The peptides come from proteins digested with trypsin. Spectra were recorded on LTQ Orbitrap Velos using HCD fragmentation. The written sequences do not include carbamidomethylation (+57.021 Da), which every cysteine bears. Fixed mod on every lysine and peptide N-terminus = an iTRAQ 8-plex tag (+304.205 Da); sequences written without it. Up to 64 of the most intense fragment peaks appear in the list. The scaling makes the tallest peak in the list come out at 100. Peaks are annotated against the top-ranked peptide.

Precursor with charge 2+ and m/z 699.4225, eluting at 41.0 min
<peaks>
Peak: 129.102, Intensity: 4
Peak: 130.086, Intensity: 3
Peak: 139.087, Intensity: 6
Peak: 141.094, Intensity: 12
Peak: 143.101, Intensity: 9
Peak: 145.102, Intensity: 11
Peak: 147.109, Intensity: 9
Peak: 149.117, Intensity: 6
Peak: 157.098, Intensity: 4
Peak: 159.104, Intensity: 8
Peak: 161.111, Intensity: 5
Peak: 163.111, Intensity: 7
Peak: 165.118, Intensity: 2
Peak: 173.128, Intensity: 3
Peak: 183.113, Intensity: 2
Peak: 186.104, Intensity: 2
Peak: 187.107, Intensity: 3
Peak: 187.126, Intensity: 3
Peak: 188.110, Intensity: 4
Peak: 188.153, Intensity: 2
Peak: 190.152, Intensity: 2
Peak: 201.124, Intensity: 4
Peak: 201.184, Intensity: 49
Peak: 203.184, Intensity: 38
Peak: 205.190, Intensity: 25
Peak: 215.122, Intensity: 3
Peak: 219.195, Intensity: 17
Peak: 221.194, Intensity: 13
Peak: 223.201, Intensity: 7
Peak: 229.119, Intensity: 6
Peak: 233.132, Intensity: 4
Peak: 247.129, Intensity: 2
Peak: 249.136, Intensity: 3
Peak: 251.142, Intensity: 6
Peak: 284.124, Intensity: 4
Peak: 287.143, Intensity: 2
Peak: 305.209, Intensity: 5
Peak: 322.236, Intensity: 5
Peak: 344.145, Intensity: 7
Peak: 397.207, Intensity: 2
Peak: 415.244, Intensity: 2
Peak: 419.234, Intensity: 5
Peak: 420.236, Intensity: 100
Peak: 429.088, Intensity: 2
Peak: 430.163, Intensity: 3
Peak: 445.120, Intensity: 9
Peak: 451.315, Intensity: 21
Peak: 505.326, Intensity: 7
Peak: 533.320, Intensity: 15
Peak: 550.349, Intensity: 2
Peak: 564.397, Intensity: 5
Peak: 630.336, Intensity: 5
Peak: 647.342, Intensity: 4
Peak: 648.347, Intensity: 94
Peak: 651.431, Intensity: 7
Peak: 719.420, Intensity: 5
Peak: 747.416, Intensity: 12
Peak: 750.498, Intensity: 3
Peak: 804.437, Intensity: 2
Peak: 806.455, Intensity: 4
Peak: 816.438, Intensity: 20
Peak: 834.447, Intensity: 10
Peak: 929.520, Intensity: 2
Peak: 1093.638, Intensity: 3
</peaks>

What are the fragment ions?
173.128 = int. SI-CO | 183.113 = int. SI-H2O | 187.107 = int. VS | 201.124 = int. SI | 229.119 = int. LD | 305.209 = intact tag | 420.236 = b1 | 451.315 = y1 | 505.326 = a2 | 533.320 = b2 | 564.397 = y2 | 630.336 = b3-H2O | 648.347 = b3 | 651.431 = y3 | 719.420 = a4 | 747.416 = b4 | 750.498 = y4 | 806.455 = a5 | 816.438 = b5-H2O | 834.447 = b5 | 929.520 = b6-H2O

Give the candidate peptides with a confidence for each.
DLDVSIK
Confidence: very strong
Other candidates: nothing close

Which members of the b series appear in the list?
b1, b2, b3, b4 and b5.

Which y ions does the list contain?
y1, y2, y3 and y4.